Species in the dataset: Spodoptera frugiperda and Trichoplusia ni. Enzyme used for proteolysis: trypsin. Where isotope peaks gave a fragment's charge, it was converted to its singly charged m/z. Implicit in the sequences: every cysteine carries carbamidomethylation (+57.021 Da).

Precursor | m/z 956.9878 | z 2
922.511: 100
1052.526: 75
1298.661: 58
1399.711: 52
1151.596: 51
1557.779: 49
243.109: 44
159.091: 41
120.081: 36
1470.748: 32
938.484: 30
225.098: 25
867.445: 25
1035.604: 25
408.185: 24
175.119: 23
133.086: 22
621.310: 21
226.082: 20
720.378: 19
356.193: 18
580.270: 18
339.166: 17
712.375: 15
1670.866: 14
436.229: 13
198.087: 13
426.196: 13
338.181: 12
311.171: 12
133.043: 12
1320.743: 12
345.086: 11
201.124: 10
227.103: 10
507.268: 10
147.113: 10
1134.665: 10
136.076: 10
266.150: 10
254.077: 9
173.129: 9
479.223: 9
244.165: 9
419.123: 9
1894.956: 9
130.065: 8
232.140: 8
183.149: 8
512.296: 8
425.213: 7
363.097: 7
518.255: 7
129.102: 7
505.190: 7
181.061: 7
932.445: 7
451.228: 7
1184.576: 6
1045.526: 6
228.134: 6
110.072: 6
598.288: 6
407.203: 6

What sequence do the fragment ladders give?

The precursor at m/z 956.9878, charge 2+, has a neutral mass of 1911.961 Da.

y-ion series, C-terminus onward, starting at 19.018 (water plus a proton):
y1 175.119: +156.101 = R
y2 232.140: +57.021 = G
y4 436.229: +204.089 = a gap, perhaps F + G
y5 507.268: +71.039 = A
y6 621.310: +114.042 = N
y7 720.378: +99.068 = V
y8 867.445: +147.067 = F
y9 938.484: +71.039 = A
y10 1052.526: +114.042 = N
y11 1151.596: +99.070 = V
y12 1298.661: +147.065 = F
y13 1399.711: +101.050 = T
y14 1470.748: +71.037 = A
y15 1557.779: +87.031 = S
y16 1670.866: +113.087 = L/I
Gap from the last y ion to MH+: 242.10 = a gap, perhaps N + Q

b series from the N-terminal end, starting value H+ (1.007):
b2 243.109: +242.102 = a gap, perhaps N + Q
b3 356.193: +113.084 = L/I

That gives <gap 242.102>LSATFVNAFVNA<gap 204.089>GR; these steps do not settle the rest. I and L are not distinguished.

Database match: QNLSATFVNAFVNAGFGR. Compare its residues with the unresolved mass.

Gap 242.102 -> QN (242.102)
Gap 204.089 -> GF (204.090)
Whole peptide: calculated 1911.959 Da, measured 1911.961.

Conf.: very high
Annotation:
mz,ion
1052.526,y10
1298.661,y12
1399.711,y13
1151.596,y11
1557.779,y15
243.109,b2
120.081,immonium F
1470.748,y14
938.484,y9
225.098,b2-H2O
867.445,y8
175.119,y1
621.310,y6
226.082,b2-NH3
720.378,y7
356.193,b3
339.166,b3-NH3
1670.866,y16
436.229,y4
426.196,b4-NH3
338.181,b3-H2O
201.124,internal LS
507.268,y5
173.129,internal LS-CO
232.140,y2
425.213,b4-H2O
518.255,y10-NH3²⁺
228.134,internal NL
598.288,b6-NH3